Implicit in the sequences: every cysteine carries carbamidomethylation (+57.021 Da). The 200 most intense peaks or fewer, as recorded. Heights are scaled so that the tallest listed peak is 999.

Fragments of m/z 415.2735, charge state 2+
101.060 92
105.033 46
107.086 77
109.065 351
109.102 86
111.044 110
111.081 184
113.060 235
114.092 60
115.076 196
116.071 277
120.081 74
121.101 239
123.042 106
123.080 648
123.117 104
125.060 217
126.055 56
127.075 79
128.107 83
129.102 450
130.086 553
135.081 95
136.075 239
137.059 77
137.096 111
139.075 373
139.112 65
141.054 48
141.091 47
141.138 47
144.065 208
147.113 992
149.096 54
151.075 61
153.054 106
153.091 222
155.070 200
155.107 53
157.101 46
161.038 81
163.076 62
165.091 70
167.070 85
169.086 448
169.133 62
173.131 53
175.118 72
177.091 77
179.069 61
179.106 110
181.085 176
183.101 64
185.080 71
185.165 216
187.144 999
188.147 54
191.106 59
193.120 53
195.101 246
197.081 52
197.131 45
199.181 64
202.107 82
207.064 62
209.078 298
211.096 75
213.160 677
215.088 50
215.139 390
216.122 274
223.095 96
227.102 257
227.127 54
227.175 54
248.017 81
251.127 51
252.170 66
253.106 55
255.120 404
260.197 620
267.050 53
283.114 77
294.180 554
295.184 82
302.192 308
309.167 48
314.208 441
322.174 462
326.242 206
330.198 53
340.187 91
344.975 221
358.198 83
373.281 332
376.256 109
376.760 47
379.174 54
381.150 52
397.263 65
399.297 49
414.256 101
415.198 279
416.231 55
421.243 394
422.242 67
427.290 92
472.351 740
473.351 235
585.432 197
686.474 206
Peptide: (ac)-TTIVLIK
Reliability: 99%
Error: +0.5 ppm | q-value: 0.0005 | From protein: H15 domain-containing protein (PTTT1_LOCUS48567, A0A8J9SW68) | Residues: 2-8 | Residues whose order the peaks leave open: none
Ions assigned:
147.113 y1
260.197 y2
373.281 y3
472.351 y4
585.432 y5
686.474 y6
144.065 b1
358.198 b3
129.102 y1-H2O
130.086 y1-NH3
227.102 b2-H2O
340.187 b3-H2O
116.071 a1
314.208 TIV internal
326.242 IVL internal
427.290 TIVL internal
473.351 y4 M+1

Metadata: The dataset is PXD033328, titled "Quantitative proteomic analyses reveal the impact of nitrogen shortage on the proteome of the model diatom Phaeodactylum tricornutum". Species: Phaeodactylum tricornutum. Experimental condition: strain: Pt1 CCMP2561; material: cells; time: 7 days. Cleavage enzyme: trypsin. Which instrument and fragmentation? Q Exactive HF and HCD.